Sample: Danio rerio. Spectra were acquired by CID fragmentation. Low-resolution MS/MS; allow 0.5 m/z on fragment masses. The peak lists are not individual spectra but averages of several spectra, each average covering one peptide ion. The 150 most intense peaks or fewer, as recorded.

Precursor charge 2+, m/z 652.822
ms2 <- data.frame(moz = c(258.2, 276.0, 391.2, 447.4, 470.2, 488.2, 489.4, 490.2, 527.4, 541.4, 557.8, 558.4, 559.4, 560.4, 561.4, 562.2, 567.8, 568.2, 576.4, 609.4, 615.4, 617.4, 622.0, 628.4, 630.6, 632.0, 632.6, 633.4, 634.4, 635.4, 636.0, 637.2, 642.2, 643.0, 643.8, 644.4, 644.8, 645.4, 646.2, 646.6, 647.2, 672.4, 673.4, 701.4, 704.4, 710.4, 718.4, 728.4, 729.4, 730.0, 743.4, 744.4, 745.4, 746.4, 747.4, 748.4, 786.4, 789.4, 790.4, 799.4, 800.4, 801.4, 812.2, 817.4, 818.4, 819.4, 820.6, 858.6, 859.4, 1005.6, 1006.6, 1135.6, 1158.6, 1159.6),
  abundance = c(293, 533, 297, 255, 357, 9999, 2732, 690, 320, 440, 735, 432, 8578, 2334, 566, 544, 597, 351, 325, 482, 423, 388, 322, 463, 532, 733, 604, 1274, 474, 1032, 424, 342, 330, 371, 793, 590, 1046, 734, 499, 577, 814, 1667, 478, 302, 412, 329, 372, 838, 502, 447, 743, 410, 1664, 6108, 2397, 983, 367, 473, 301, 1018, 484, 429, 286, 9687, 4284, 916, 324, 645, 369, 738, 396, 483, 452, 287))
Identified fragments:
391.2: y_3
488.2: y_4
559.4: y_5
672.4: y_6
743.4: y_7
858.6: y_8
1005.6: y_9
447.4: b_4
633.4: b_6
746.4: b_7
817.4: b_8
1158.6: b_11
258.2: y_2-H2O
470.2: y_4-H2O
728.4: b_7-H2O
799.4: b_8-H2O
644.8: p-NH3++
489.4: y_4 M+1
560.4: y_5 M+1
634.4: b_6 M+1
673.4: y_6 M+1
729.4: b_7-H2O M+1
744.4: y_7 M+1
747.4: b_7 M+1
800.4: b_8-H2O M+1
818.4: b_8 M+1
859.4: y_8 M+1
1006.6: y_9 M+1
1159.6: b_11 M+1
Shortlist:
1) GIEFDAIAPDEK: 99%
Monoisotopic mass: 1303.6296 Da
Bonds covered: 8 of 11
Stretches of unproven order: G1-E3, D10-E11